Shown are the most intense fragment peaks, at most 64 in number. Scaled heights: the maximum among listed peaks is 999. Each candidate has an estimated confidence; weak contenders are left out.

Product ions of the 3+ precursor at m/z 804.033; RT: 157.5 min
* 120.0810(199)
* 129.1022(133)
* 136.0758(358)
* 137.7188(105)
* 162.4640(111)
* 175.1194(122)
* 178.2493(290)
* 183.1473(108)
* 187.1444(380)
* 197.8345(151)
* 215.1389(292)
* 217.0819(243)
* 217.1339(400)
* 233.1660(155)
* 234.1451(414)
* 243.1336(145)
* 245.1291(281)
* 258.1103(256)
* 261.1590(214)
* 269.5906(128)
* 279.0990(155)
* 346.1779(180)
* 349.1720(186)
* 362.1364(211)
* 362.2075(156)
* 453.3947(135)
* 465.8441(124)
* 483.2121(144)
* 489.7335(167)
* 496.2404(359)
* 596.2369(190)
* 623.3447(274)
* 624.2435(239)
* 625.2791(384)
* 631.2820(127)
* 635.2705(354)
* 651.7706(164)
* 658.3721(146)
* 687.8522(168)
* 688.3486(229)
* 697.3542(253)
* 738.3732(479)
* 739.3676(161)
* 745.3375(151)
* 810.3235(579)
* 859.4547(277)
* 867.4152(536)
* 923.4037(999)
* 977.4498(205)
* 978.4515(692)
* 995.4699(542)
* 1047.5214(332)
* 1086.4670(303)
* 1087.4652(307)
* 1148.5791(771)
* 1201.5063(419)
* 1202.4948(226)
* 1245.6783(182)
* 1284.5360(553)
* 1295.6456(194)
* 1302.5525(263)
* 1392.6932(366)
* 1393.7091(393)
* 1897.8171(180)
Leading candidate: DDQQHWLYDTIQEIEFDSK (prob. 99%)
Modified residues: none; Chemical formula: C107H152N26O38; Monoisotopic mass: 2409.0761 Da; Backbone bonds with an ion: 13 of 18; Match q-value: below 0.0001; Protein match: Regulator of chromosome condensation (ran-3, Q18211); Location: 475-493; Protein's organism: Caenorhabditis elegans; Order not fixed by the main ion series: D1-H5, S18-K19
Matched peaks: 923.4037 -> b7, 978.4515 -> y8-NH3, 810.3235 -> b6, 1284.5360 -> b10-H2O, 995.4699 -> y8, 867.4152 -> y7, 738.3732 -> y6, 1201.5063 -> b9, 234.1451 -> y2, 625.2791 -> y5, 187.1444 -> internal TI-CO, 496.2404 -> y4, 136.0758 -> Y immonium, 1087.4652 -> b8 13C, 1086.4670 -> b8, 215.1389 -> internal TI, 1302.5525 -> b10, 258.1103 -> internal QE, 217.0819 -> internal DT, 624.2435 -> b5, 977.4498 -> y8-H2O, 120.0810 -> F immonium, 349.1720 -> y3, 1897.8171 -> b15-NH3, 489.7335 -> y8-NH3++, 651.7706 -> b10++, 279.0990 -> internal YD, 243.1336 -> internal EI, 129.1022 -> y1-H2O

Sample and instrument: The origin of the sample is Caenorhabditis elegans. Sample conditions: material: whole body; genotype: wild type; treatment: Escherichia coli OP50 (control); time: 12 h post L4 (young adult); medium: peptone-free medium plates. Digested with trypsin. Run on Orbitrap Fusion Lumos, fragmented with HCD.